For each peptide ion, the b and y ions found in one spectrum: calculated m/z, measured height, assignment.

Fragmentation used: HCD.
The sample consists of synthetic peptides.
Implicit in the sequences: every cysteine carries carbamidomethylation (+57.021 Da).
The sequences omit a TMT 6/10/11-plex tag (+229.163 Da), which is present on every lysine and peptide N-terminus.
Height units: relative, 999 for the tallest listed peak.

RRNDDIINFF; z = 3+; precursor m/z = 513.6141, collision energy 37
166.086 (220)[y1]  271.690 (20)[b2^2]  313.155 (60)[y2]  328.711 (20)[b3^2]  386.225 (190)[b4^2]
443.738 (999)[b5^2]  500.280 (270)[b6^2]  556.822 (190)[b7^2]  613.844 (839)[b8^2]  687.378 (40)[b9^2]
999.553 (10)[b6]

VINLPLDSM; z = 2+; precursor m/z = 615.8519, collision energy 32
150.058 (180)[y1]  237.090 (220)[y2]  329.239 (60)[b1]  442.323 (70)[b2]  556.366 (500)[b3]
562.254 (120)[y5]  669.450 (999)[b4]  766.502 (30)[b5]  879.586 (210)[b6]  994.613 (220)[b7]
1081.646 (30)[b8]

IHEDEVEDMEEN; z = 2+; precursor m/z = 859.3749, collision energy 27
133.061 (60)[y1]  262.103 (50)[y2]  343.254 (20)[b1]  391.146 (30)[y3]  476.750 (100)[b6^2]
480.313 (30)[b2]  522.186 (20)[y4]  541.272 (80)[b7^2]  598.785 (999)[b8^2]  609.356 (20)[b3]
637.213 (10)[y5]  664.306 (130)[b9^2]  724.383 (50)[b4]  728.827 (350)[b10^2]  766.256 (10)[y6]
793.348 (230)[b11^2]  853.425 (90)[b5]  952.494 (150)[b6]  1081.536 (130)[b7]  1196.563 (180)[b8]
1327.604 (100)[b9]  1456.646 (80)[b10]

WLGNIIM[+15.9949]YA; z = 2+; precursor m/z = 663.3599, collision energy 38
253.118 (160)[y2]  400.154 (100)[y3]  416.250 (120)[b1]  529.334 (110)[b2]  586.355 (100)[b3]
700.398 (999)[b4]  813.482 (789)[b5]  926.566 (250)[b6]  1073.602 (40)[b7]

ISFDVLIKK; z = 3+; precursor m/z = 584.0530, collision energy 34
343.254 (210)[b1]  367.270 (70)[y2^2]  376.276 (140)[y1]  423.812 (100)[y3^2]  430.286 (60)[b2]
480.355 (130)[y4^2]  529.889 (999)[y5^2]  577.355 (20)[b3]  587.402 (80)[y6^2]  660.936 (60)[y7^2]
687.942 (90)[b8^2]  692.382 (370)[b4]  704.452 (440)[y8^2]  733.534 (60)[y2]  791.450 (70)[b5]
904.534 (50)[b6]  959.702 (10)[y4]  1017.618 (20)[b7]

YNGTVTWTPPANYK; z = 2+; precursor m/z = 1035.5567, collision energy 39
376.276 (260)[y1]  393.234 (140)[b1]  507.276 (140)[b2]  539.339 (160)[y2]  564.298 (80)[b3]
653.382 (130)[y3]  665.346 (340)[b4]  724.419 (70)[y4]  764.414 (310)[b5]  821.472 (270)[y5]
865.462 (300)[b6]  918.525 (999)[y6]  1019.572 (120)[y7]  1051.541 (150)[b7]  1152.589 (130)[b8]

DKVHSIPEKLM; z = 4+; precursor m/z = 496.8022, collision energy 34
150.058 (40)[y1]  263.142 (40)[y2]  313.532 (280)[b4^3]  342.543 (390)[b5^3]  345.197 (40)[b1]
351.731 (60)[b2^2]  380.238 (20)[b6^3]  401.265 (480)[b3^2]  423.751 (280)[y5^2]  469.795 (579)[b4^2]
513.311 (999)[b5^2]  569.853 (200)[b6^2]  574.689 (100)[b9^3]  612.383 (10)[b10^3]  618.379 (10)[b7^2]
620.400 (150)[y3]  749.443 (90)[y4]  801.523 (10)[b3]  846.496 (350)[y5]